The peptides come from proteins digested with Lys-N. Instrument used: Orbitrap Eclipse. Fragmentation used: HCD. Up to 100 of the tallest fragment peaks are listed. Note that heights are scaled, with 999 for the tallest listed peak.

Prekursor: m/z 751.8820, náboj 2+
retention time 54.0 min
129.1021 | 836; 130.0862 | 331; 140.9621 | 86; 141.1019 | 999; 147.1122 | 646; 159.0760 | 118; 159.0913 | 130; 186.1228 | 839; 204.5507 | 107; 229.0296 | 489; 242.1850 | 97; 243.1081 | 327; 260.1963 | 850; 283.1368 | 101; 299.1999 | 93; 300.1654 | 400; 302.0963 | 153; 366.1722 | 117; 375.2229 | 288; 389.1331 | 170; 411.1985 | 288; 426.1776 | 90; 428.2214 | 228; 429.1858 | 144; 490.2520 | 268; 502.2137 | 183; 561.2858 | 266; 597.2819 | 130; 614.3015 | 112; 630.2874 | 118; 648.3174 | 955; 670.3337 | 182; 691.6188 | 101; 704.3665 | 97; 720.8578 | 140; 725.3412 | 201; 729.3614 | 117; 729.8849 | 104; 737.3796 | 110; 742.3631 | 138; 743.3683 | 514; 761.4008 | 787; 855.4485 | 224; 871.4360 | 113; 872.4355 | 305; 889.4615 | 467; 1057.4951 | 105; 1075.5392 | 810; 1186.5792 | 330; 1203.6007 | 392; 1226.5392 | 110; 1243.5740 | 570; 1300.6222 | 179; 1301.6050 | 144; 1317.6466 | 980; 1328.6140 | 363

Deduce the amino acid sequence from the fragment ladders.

The precursor's neutral mass is 1501.749 Da, given m/z 751.8820 and charge 2+.

The y series goes from the C-terminus, and its starting value is water plus a proton (19.018):
y1 147.1122: +128.0944 = K
y2 260.1963: +113.0841 = L/I
y3 375.2229: +115.0266 = D
y4 490.2520: +115.0291 = D
y5 561.2858: +71.0338 = A
y6 648.3174: +87.0316 = S
y7 761.4008: +113.0834 = L/I
y8 889.4615: +128.0607 = Q
y9 1075.5392: +186.0777 = W
y10 1203.6007: +128.0615 = Q
y11 1317.6466: +114.0459 = N
Step from the final y ion to the whole peptide (MH+): 185.11 = K with the terminal +57.02

b series (read from the N-terminus; start 1.007, a proton):
b1 186.1228: +185.1155 = K with the terminal +57.02
b2 300.1654: +114.0426 = N
b3 428.2214: +128.0560 = Q
b4 614.3015: +186.0801 = W
b5 742.3631: +128.0616 = Q
b6 855.4485: +113.0854 = L/I
b ion 1243.5740: +388.1255 = an unassigned stretch
From the last b ion to the whole peptide (MH+, less water): 241.17 = a gap that may be K + L/I (this step gives no order)

Matched peptide: (cam)-KNQWQLSADDLK. Calculated mass: 1501.753 Da. Telling L from I takes more than these masses.

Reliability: 0.85
Peak labels:
y11: 1317.6466
y6: 648.3174
y2: 260.1963
b1: 186.1228
y1-H2O: 129.1021
y9: 1075.5392
y7: 761.4008
y1: 147.1122
b10: 1243.5740
prec-NH3^2+: 743.3683
y8: 889.4615
b2: 300.1654
y10: 1203.6007
y1-NH3: 130.0862
y10-NH3: 1186.5792
int(NQ): 243.1081
y8-NH3: 872.4355
y3: 375.2229
b3-NH3: 411.1985
y4: 490.2520
y5: 561.2858
b3: 428.2214
b6: 855.4485
b5-NH3: 725.3412
y11-NH3: 1300.6222
int(ADD): 302.0963
int(NQW): 429.1858
b5: 742.3631
imm. W: 159.0913
b4-NH3: 597.2819
int(SA): 159.0760
b4: 614.3015
b10-NH3: 1226.5392
b2-NH3: 283.1368
y2-H2O: 242.1850